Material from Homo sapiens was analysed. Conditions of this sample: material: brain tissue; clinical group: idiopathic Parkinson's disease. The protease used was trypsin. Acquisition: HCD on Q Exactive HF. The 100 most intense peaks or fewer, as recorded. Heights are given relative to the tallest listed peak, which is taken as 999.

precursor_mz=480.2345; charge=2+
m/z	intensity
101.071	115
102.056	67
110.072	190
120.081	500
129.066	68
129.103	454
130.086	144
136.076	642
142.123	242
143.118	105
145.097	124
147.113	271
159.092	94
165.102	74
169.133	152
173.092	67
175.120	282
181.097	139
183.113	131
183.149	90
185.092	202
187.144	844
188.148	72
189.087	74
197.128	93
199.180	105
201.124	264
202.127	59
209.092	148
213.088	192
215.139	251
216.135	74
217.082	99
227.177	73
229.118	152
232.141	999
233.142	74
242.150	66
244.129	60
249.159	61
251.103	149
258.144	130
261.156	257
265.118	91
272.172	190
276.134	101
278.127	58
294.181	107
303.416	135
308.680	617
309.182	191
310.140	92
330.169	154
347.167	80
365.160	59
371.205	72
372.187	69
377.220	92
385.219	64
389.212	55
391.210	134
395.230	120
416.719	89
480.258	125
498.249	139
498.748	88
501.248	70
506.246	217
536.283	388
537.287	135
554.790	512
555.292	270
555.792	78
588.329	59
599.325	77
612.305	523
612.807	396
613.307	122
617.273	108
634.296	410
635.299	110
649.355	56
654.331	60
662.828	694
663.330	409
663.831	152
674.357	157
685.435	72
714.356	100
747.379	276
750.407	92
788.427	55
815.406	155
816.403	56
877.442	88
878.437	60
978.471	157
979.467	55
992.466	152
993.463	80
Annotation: Imm-Q at 101.071, y1 at 175.120, a2 at 185.092, b2 at 213.088, y2 at 278.127, y3 at 391.210, y5-NH3 at 617.273, y5 at 634.296, y5 iso1 at 635.299, y6 at 747.379
Plausible peptides:
#1 DPLQDICR [high, 90%]
Mods: none
Chemical formula: C39H66N12O14S
Mass error: +0.2 ppm
Bond coverage: 5 of 7
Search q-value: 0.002
From protein: Glucose 1,6-bisphosphate synthase (PGM2L1, Q6PCE3)
Protein positions: 230-237
Residues whose order the peaks leave open: D1-P2, Q4-D5